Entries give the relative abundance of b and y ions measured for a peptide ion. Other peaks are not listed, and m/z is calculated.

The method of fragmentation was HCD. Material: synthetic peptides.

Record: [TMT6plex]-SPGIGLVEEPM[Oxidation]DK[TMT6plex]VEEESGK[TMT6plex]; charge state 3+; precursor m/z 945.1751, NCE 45
317.202: 100 <b1>
325.190: 38 <y4^2+>
376.276: 33 <y1>
414.255: 2 <b2>
433.297: 24 <y2>
471.276: 51 <b3>
520.329: 39 <y3>
584.361: 27 <b4>
641.382: 57 <b5>
649.372: 21 <y4>
682.395: 20 <y8^2+>
739.909: 3 <y9^2+>
754.466: 43 <b6>
778.414: 22 <y5>
853.534: 20 <b7>
907.457: 24 <y6>
982.577: 22 <b8>
1006.525: 16 <y7>
1111.620: 13 <b9>
1208.672: 8 <b10>
1363.783: 4 <y8>

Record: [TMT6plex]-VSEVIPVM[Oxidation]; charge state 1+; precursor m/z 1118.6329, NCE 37
166.053: 7 <y1>
265.122: 4 <y2>
329.239: 16 <b1>
362.174: 8 <y3>
416.271: 10 <b2>
475.258: 1 <y4>
545.313: 100 <b3>
644.382: 74 <b4>
757.466: 18 <b5>

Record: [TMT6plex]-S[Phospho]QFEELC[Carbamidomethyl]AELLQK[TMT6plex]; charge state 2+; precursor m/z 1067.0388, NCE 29
376.276: 100 <y1>
397.169: 43 <b1>
504.334: 75 <y2>
617.418: 44 <y3>
672.296: 27 <b3>
730.502: 50 <y4>
801.338: 28 <b4>
859.545: 23 <y5>
930.381: 41 <b5>
930.582: 28 <y6>
1043.465: 35 <b6>
1090.613: 49 <y7>
1203.697: 31 <y8>
1332.740: 35 <y9>
1461.782: 14 <y10>
1516.659: 19 <b10>
1736.909: 16 <y12>

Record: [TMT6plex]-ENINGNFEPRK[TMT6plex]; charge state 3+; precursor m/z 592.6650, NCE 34
315.218: 100 <y3^2+>
359.213: 8 <b1>
376.276: 15 <y1>
473.256: 8 <b2>
586.340: 8 <b3>
709.391: 15 <y10^2+>
871.447: 8 <b6>
1147.558: 8 <b8>

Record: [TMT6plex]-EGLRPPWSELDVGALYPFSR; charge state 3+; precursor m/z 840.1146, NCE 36
175.119: 22 <y1>
253.640: 1 <y4^2+>
262.151: 4 <y2>
343.213: 12 <b4^2+>
359.213: 9 <b1>
391.740: 1 <b5^2+>
409.219: 2 <y3>
416.234: 5 <b2>
506.272: 26 <y4>
529.318: 8 <b3>
533.306: 3 <b7^2+>
576.822: 4 <b8^2+>
641.343: 23 <b9^2+>
669.336: 12 <y5>
685.419: 10 <b4>
697.885: 8 <b10^2+>
727.370: 1 <y13^2+>
755.399: 100 <b11^2+>
782.420: 10 <y6>
804.933: 12 <b12^2+>
833.444: 37 <b13^2+>
853.457: 9 <y7>
868.962: 63 <b14^2+>
910.478: 43 <y8>
917.462: 12 <y16^2+>
925.504: 33 <b15^2+>
995.513: 2 <y17^2+>
1007.036: 15 <b16^2+>
1009.547: 58 <y9>
1052.055: 3 <y18^2+>
1080.565: 14 <y19^2+>
1124.573: 23 <y10>
1152.636: 5 <b8>
1172.612: 7 <b19^2+>
1237.658: 14 <y11>
1281.679: 4 <b9>
1366.700: 5 <y12>
1453.732: 9 <y13>
1509.790: 3 <b11>
1639.812: 2 <y14>
1736.917: 2 <b14>
1833.917: 4 <y16>

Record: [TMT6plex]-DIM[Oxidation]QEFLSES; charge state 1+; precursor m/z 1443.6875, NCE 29
345.197: 46 <b1>
458.281: 52 <b2>
605.317: 34 <b3>
733.375: 28 <b4>
862.418: 82 <b5>
1009.486: 100 <b6>
1122.570: 98 <b7>
1209.602: 44 <b8>
1338.645: 48 <b9>

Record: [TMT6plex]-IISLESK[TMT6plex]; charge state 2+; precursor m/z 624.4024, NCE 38
343.254: 100 <b1>
376.276: 19 <y1>
456.338: 40 <b2>
463.308: 43 <y2>
543.370: 27 <b3>
592.350: 25 <y3>
656.454: 12 <b4>
705.434: 15 <y4>
785.497: 19 <b5>
792.466: 39 <y5>
872.529: 5 <b6>
905.551: 41 <y6>

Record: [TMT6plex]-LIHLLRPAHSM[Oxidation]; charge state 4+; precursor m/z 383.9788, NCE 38
166.053: 15 <y1>
253.085: 8 <y2>
297.202: 24 <b3^2+>
325.894: 3 <b6^3+>
343.254: 100 <b1>
353.744: 10 <b4^2+>
358.245: 2 <b7^3+>
381.924: 3 <b8^3+>
390.144: 1 <y3>
410.286: 7 <b5^2+>
427.610: 1 <b9^3+>
456.338: 83 <b2>
470.755: 1 <y8^2+>
488.337: 11 <b6^2+>
536.863: 8 <b7^2+>
558.234: 1 <y5>
572.382: 19 <b8^2+>
593.397: 21 <b3>
706.481: 5 <b4>
819.565: 3 <b5>

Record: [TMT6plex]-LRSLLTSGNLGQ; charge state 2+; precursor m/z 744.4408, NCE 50
147.076: 100 <y1>
204.098: 60 <y2>
343.254: 100 <b1>
499.355: 33 <b2>
500.821: 17 <b7^2+>
529.332: 23 <b8^2+>
699.471: 17 <b4>
812.556: 12 <b5>
1000.635: 8 <b7>
1057.657: 13 <b8>
1171.700: 17 <b9>

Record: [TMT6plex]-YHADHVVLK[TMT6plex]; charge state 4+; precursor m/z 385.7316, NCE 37
265.650: 50 <b2^2+>
285.143: 8 <b5^3+>
301.168: 10 <b3^2+>
358.682: 46 <b4^2+>
376.276: 82 <y1>
427.211: 66 <b5^2+>
476.746: 6 <b6^2+>
489.360: 100 <y2>
530.292: 28 <b2>
588.428: 29 <y3>
601.330: 12 <b3>
687.497: 5 <y4>
716.357: 48 <b4>

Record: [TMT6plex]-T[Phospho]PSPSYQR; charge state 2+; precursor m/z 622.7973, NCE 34
175.119: 18 <y1>
303.178: 3 <y2>
411.184: 74 <b1>
466.241: 2 <y3>
553.273: 2 <y4>
595.269: 3 <b3>
650.326: 20 <y5>
737.358: 6 <y6>
779.354: 2 <b5>
834.410: 100 <y7>
942.417: 1 <b6>
1070.476: 2 <b7>

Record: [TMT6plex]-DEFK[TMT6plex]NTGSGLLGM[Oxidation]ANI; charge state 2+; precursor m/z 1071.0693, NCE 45
132.102: 2 <y1>
246.145: 10 <y2>
345.197: 62 <b1>
474.240: 47 <b2>
621.308: 19 <b3>
669.359: 38 <b8^2+>
697.869: 100 <b9^2+>
754.411: 36 <b10^2+>
804.428: 2 <y8>
810.953: 12 <b11^2+>
839.464: 11 <b12^2+>
978.566: 8 <b4>
1092.609: 9 <b5>
1193.657: 3 <b6>
1250.678: 4 <b7>
1337.710: 4 <b8>
1394.732: 7 <b9>
1507.816: 2 <b10>